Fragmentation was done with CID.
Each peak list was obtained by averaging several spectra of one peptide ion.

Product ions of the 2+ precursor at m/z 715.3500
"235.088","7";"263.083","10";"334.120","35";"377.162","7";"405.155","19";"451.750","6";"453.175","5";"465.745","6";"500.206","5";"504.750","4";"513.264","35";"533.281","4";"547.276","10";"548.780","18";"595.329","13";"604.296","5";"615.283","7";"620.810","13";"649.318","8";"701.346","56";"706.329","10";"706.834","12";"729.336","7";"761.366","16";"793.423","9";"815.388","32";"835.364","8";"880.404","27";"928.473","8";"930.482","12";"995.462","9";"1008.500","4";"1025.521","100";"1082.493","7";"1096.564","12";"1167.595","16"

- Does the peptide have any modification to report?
  The answer is no.

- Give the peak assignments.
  {"y(5)+": 604.30, "y(6)+": 701.35, "y(7)+": 815.39, "y(8)+": 928.47, "y(9)+": 1025.52, "y(9)++": 513.26, "y(10)+": 1096.56, "y(10)++": 548.78, "y(11)+": 1167.60, "b(2)+": 263.08, "b(3)+": 334.12, "b(4)+": 405.16, "b(6)+": 615.28, "b(7)+": 729.34, "y(9)-NH3+": 1008.50, "y(9)-NH3++": 504.75, "a(2)+": 235.09, "a(4)+": 377.16, "precursor-H2O++": 706.33, "precursor-H2O++ isotope": 706.83}

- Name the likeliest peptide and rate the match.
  {"MMAAPINPSDINR": 0.99}

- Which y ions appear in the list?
  y5, y6, y7, y8, y9, y10 and y11.